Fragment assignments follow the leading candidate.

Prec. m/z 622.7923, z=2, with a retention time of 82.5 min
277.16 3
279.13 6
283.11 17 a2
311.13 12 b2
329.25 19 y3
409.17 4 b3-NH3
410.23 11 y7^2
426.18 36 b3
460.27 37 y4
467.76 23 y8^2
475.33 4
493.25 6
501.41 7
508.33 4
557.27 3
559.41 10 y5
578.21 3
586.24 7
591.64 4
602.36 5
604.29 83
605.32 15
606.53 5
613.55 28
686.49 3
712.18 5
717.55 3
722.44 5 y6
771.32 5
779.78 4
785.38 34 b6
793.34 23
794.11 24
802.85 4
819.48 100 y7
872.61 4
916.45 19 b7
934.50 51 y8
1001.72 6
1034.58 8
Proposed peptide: YFDPYVMPGR
Conf.: 99%
Chemical formula: C59H81N13O15S | Intensity explained: 58% | Backbone bonds with an ion: 6 of 9 | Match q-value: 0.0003 | Source protein: 6-phospho-beta-glucosidase GmuD (gmuD, O05508) | Location: 324-333 | Species: Bacillus subtilis | Measured neutral mass: 1243.570 Da | Order not fixed by the main ion series: Y1-F2, P8-R10

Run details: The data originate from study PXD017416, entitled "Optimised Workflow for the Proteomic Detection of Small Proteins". Taxon: Bacillus subtilis subsp. subtilis str. 168. Proteolysis: trypsin. The data were collected using CID fragmentation. Fragment m/z values are accurate only to about 0.5.